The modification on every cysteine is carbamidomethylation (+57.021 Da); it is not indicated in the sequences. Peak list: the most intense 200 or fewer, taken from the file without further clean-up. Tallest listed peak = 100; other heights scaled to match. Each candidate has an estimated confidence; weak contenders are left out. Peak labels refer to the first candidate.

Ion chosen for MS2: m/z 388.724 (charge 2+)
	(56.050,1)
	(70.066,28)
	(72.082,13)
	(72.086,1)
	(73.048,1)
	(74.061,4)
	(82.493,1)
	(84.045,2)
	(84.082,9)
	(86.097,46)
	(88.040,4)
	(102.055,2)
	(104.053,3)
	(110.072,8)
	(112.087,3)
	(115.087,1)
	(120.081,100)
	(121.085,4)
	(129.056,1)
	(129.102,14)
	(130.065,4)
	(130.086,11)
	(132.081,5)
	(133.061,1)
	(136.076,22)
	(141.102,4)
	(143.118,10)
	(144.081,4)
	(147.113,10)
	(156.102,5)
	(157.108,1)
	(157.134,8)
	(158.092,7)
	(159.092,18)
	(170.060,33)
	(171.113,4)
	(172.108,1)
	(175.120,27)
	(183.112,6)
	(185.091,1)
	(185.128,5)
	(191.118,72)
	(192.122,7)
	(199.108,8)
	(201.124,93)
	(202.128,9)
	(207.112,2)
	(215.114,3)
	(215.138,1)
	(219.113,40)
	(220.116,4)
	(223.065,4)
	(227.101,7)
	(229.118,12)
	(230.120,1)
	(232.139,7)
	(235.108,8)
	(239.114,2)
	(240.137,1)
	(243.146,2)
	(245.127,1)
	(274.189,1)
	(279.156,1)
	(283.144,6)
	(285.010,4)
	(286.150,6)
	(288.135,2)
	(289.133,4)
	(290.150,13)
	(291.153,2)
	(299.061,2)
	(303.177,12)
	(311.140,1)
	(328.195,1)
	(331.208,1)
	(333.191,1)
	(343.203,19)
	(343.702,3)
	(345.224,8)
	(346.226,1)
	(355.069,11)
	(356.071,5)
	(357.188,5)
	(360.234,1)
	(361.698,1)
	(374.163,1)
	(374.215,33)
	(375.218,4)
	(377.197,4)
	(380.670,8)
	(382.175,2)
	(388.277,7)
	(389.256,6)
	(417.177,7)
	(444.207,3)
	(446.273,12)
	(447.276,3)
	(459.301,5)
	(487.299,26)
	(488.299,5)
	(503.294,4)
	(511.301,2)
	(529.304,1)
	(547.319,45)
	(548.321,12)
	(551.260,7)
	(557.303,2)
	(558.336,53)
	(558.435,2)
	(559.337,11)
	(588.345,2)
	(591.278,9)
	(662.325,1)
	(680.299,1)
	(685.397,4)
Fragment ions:
- y1 +R, 175.12
- y3 +GA, 303.18
- y4 +A, 374.22
- y5 +L, 487.30
- y6 +A, 558.34
- b2 +AF, 219.11
- b3 +A, 290.15
- y1-H2O, 157.11
- y1-NH3, 158.09
- y3-NH3, 286.15
- y4-NH3, 357.19
- a2, 191.12
- AL-CO internal, 157.13
- AL internal, 185.13
- L/I immonium, 86.10
- R-NH3 immonium, 112.09
- F immonium, 120.08
- F immonium isotope, 121.09
- a2 isotope, 192.12
- b2 isotope, 220.12
- b3 isotope, 291.15
- y4 isotope, 375.22
- y5 isotope, 488.30
- y6 isotope, 559.34
Interpretation: AFALAGAR
Match confidence: 0.95
Other possibilities: n/a
Mods: none
Molecular formula: C35H57N11O9
Calculated mass: 775.4341 Da
Bonds covered: 5 of 7
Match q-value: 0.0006
Species: Frankia alni
Measured neutral mass: 775.433 Da

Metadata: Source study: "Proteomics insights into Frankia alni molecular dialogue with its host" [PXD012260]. The sample under study is from Frankia alni ACN14a. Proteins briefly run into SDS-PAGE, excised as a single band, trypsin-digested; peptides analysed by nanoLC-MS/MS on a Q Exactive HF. Sample conditions: strain: ACN14a. Cleavage enzyme: trypsin.